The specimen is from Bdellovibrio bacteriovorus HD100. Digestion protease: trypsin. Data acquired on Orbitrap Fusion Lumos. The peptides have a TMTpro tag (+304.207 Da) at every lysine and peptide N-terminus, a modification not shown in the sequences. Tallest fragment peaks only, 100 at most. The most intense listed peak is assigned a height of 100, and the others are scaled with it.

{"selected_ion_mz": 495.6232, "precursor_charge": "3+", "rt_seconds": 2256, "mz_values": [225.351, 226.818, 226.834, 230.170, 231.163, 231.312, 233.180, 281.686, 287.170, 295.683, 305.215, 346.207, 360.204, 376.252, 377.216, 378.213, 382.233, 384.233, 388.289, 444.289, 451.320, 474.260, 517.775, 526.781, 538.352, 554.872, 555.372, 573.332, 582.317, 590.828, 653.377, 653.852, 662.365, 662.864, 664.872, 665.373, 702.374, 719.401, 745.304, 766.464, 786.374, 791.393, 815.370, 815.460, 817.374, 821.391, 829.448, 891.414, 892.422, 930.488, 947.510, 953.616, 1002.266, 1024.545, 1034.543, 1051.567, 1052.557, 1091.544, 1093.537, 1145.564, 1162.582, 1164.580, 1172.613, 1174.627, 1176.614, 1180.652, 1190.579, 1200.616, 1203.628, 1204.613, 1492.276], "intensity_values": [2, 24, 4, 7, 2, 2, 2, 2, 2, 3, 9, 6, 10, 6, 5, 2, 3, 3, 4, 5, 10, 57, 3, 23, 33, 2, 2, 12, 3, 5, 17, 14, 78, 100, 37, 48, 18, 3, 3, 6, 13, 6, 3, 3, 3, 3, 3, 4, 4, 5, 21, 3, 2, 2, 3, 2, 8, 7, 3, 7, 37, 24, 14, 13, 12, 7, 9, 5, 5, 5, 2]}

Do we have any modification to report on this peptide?
None.

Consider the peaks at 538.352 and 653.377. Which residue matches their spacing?
The interval measures 115.025 and matches aspartate (D), residue mass 115.027.

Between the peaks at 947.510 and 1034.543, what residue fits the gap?
Difference 87.033, in line with serine (S) (residue mass 87.032).

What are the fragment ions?
231.163 b1++
287.170 b2-NH3++
295.683 b2++
305.215 tag ion
360.204 b3++
451.320 y1
474.260 b5++
517.775 b6++
538.352 y2
573.332 b2-NH3
653.377 y3
702.374 b3-NH3
719.401 b3
766.464 y4
815.460 b4-NH3
930.488 b5-NH3
947.510 b5
1024.545 y6
1034.543 b6

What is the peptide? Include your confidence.
REELDSK [firm, 99%]

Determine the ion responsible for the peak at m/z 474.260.
m/z 474.260 is assigned as b5++, that is, the first 5 residues (REELD), charge 2+.

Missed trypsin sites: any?
1 (after R1).

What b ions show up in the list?
b1, b2, b3, b5 and b6.

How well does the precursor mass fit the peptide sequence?
Compared with the calculated m/z (495.6237), the error amounts to -0.9 ppm.